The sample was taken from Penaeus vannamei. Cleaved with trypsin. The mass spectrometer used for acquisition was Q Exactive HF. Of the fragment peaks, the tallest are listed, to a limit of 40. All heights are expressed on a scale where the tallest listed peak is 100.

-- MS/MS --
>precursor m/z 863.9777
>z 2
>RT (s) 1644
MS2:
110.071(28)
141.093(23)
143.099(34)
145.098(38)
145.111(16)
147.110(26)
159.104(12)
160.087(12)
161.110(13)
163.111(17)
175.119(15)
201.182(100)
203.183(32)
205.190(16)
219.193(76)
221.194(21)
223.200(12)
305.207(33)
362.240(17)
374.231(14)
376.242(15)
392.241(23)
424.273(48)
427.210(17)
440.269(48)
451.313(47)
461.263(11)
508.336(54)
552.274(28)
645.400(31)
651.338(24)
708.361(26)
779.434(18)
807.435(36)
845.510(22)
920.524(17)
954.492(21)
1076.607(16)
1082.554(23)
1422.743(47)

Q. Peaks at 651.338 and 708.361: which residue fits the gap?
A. The separation is 57.023, consistent with glycine (G) at residue mass 57.021.

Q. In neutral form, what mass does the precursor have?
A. Multiplying (m/z − 1.00728) by 2 gives a neutral mass of 1725.941 Da.

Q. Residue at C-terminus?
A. It is lysine (K).

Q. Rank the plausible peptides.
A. [iTRAQ8plex]-SC[Carbamidomethyl]VGVFQHGK[iTRAQ8plex], probability 99%

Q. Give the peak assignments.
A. y2 (508.336); y1 (451.313); b5 (807.435); y3 (645.400); Imm-H (110.071); b2 (552.274); b4 (708.361); b3 (651.338); b1 (392.241); b7 (1082.554); b6 (954.492); a5 (779.434); y5 (920.524); y7 (1076.607)

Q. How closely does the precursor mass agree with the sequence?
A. With a calculated m/z of 863.9796, the error comes to -2.2 ppm.

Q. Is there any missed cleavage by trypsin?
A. It has none.